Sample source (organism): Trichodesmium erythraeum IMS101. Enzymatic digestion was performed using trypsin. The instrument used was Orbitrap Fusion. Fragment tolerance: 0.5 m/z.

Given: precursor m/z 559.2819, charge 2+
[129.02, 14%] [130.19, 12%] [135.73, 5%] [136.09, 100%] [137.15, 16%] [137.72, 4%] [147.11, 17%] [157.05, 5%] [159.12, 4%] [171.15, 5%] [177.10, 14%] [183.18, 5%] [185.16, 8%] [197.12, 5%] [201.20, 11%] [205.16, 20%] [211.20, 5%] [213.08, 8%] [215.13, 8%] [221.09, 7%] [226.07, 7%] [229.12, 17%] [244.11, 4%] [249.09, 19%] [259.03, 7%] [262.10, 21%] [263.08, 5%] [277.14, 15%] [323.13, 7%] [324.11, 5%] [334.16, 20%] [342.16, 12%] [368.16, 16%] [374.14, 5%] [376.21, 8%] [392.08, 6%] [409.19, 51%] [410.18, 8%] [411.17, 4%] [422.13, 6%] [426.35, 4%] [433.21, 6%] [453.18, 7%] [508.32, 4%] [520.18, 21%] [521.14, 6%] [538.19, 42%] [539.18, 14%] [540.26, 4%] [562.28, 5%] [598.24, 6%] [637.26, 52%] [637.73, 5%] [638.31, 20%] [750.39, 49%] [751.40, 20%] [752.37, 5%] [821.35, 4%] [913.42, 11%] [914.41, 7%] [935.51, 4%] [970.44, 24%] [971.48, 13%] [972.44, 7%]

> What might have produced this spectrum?
FGYLVEFDK (0.99)

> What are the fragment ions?
129.02: y1-H2O, 136.09: imm Y, 147.11: y1, 177.10: a2, 205.16: b2, 244.11: y2-H2O, 262.10: y2, 368.16: b3, 392.08: y3-NH3, 409.19: y3, 410.18: y3 iso1, 453.18: a4, 520.18: y4-H2O, 538.19: y4, 539.18: y4 iso1, 562.28: b5-H2O, 637.26: y5, 750.39: y6, 751.40: y6 iso1, 913.42: y7, 914.41: y7 iso1, 970.44: y8

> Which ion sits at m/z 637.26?
That's y5 at m/z 637.26, in other words the last 5 residues (VEFDK), charge 1+.

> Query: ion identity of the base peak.
m/z 136.09: imm Y, the immonium ion of tyrosine.

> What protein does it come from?
Phosphate import ATP-binding protein PstB (pstB, Q10YP7), residues 243 to 251.

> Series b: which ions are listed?
b2 and b3.